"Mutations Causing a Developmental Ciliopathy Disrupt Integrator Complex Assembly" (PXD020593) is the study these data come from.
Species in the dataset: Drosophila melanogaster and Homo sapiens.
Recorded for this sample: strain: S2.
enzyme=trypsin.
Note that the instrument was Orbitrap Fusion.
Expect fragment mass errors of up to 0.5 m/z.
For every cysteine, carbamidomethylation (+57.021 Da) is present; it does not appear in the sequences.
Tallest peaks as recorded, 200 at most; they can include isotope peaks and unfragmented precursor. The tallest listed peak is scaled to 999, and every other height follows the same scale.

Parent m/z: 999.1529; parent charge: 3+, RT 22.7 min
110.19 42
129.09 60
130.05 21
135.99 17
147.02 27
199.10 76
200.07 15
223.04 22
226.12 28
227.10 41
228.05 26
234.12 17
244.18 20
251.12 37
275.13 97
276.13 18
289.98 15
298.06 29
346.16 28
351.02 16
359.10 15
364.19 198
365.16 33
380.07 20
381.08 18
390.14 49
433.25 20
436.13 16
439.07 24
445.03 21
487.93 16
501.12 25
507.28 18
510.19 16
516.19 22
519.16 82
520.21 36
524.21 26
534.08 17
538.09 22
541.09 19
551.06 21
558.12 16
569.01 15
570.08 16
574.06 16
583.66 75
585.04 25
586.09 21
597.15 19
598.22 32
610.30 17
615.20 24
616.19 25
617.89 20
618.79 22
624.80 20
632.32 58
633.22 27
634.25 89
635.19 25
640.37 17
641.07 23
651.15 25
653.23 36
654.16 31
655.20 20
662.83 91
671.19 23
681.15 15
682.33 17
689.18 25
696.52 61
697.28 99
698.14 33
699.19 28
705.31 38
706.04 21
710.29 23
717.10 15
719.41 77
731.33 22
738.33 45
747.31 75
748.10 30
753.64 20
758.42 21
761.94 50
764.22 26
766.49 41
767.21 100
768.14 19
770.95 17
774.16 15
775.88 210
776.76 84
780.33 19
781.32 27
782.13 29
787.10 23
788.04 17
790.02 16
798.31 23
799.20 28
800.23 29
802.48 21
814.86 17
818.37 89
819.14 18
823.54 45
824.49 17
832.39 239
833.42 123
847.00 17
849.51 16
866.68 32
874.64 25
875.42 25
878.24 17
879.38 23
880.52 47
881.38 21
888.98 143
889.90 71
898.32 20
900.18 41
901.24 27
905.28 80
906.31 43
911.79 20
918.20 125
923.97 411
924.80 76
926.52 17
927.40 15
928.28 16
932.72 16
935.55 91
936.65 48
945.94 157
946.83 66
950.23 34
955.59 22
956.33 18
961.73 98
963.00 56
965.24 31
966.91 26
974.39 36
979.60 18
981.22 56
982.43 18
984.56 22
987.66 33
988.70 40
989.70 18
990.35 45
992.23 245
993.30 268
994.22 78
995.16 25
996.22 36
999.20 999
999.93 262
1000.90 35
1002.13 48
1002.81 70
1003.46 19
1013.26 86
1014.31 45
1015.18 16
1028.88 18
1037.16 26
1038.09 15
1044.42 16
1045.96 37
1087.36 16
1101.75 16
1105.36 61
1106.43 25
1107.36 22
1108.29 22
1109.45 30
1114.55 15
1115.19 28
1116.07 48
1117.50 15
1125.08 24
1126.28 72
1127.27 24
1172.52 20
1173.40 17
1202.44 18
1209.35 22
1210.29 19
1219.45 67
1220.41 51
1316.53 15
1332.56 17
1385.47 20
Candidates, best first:
#1 ILHCENMDLHETGLINISGTIDEDKK, secure, 99%
Modifications: only the fixed ones | Molecular formula: C126H207N35O45S2 | Matched intensity: 37% | Bond coverage: 20 of 25 | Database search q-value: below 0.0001 | Order taken from the database: E11-G13, I17-S18, G19-T20
Peaks accounted for:
  147.02 y1+
  275.13 y2+
  390.14 y3+
  519.16 y4+
  634.25 y5+
  747.31 y6+
  905.28 y8+
  1105.36 y10+
  1219.45 y11+
  1332.56 y12+
  935.55 y17++
  923.97 y24+++
  227.10 b2+
  364.19 b3+
  524.21 b4+
  653.23 b5+
  767.21 b6+
  898.32 b7+
  1013.26 b8+
  1126.28 b9+
  632.32 b10++
  775.88 b13++
  832.39 b14++
  888.98 b15++
  945.94 b16++
  1045.96 b18++
  616.19 y5-H2O+
  974.39 y9-H2O+
  1116.07 b20-H2O++
  199.10 a2+
  992.23 y9+ or y18++
  993.30 precursor-H2O+++
  365.16 b3+ M+1
  520.21 y4+ M+1
  768.14 b6+ M+1
  906.31 y8+ M+1
  1014.31 b8+ M+1
  1106.43 y10+ M+1
  1127.27 b9+ M+1
  1220.41 y11+ M+1